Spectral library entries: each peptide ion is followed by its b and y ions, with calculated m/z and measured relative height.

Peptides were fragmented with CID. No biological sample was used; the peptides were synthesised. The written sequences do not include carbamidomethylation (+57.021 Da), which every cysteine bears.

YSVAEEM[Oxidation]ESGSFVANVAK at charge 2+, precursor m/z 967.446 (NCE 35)
317.218 / 9 = y3
350.171 / 5 = b3
421.208 / 9 = b4
431.261 / 39 = y4
446.748 / 2 = y9^2
490.264 / 2 = y10^2
502.298 / 98 = y5
550.251 / 11 = b5
554.785 / 2 = y11^2
601.367 / 60 = y6
628.303 / 4 = y12^2
679.293 / 11 = b6
692.824 / 8 = y13^2
748.435 / 46 = y7
792.864 / 33 = y15^2
826.329 / 20 = b7
835.467 / 42 = y8
842.398 / 49 = y16^2
885.914 / 9 = y17^2
892.489 / 100 = y9
955.371 / 24 = b8
979.521 / 94 = y10
1042.403 / 18 = b9
1099.425 / 11 = b10
1108.563 / 70 = y11
1186.457 / 15 = b11
1255.599 / 84 = y12
1333.525 / 20 = b12
1384.641 / 95 = y13
1432.594 / 48 = b13
1503.631 / 29 = b14
1513.684 / 56 = y14
1584.721 / 30 = y15
1617.674 / 17 = b15
1716.742 / 37 = b16
1770.821 / 4 = y17
1787.779 / 21 = b17

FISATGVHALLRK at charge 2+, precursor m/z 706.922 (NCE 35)
261.160 / 25 = b2
303.214 / 13 = y2
348.192 / 21 = b3
369.243 / 25 = y6^2
407.216 / 15 = b8^2
416.298 / 28 = y3
418.777 / 7 = y7^2
419.229 / 8 = b4
442.735 / 8 = b9^2
447.288 / 33 = y8^2
497.811 / 23 = y9^2
499.277 / 10 = b10^2
520.277 / 15 = b5
529.382 / 34 = y4
533.330 / 49 = y10^2
576.846 / 92 = y11^2
577.298 / 79 = b6
600.419 / 59 = y5
633.870 / 90 = b12^2
676.366 / 100 = b7
737.478 / 90 = y6
813.425 / 20 = b8
836.547 / 21 = y7
884.462 / 26 = b9
893.568 / 67 = y8
994.616 / 38 = y9
997.547 / 20 = b10
1065.653 / 13 = y10
1110.631 / 10 = b11
1152.685 / 54 = y11
1265.769 / 7 = y12
1266.732 / 15 = b12

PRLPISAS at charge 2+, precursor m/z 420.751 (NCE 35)
177.087 / 7 = y2
254.161 / 7 = b2
264.119 / 7 = y3
289.195 / 6 = b5^2
332.711 / 7 = b6^2
367.245 / 10 = b3
368.229 / 100 = b7^2
377.203 / 4 = y4
474.256 / 5 = y5
577.382 / 35 = b5
587.340 / 4 = y6
664.414 / 24 = b6
735.451 / 22 = b7

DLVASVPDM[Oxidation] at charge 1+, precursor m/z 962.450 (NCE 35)
281.080 / 2 = y2
328.187 / 3 = b3
378.133 / 100 = y3
399.224 / 3 = b4
477.201 / 4 = y4
486.256 / 2 = b5
564.233 / 6 = y5
585.324 / 28 = b6
635.271 / 7 = y6
734.339 / 3 = y7
797.404 / 3 = b8

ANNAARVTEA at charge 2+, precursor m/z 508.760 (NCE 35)
186.087 / 5 = b2
219.098 / 8 = y2
300.130 / 5 = b3
320.145 / 10 = y3
371.167 / 18 = b4
399.714 / 6 = b8^2
416.220 / 4 = y8^2
419.214 / 7 = y4
442.204 / 7 = b5
464.236 / 100 = b9^2
473.241 / 4 = y9^2
575.315 / 9 = y5
598.306 / 7 = b6
646.352 / 35 = y6
697.374 / 23 = b7
717.389 / 8 = y7
798.422 / 48 = b8
831.432 / 12 = y8
927.464 / 2 = b9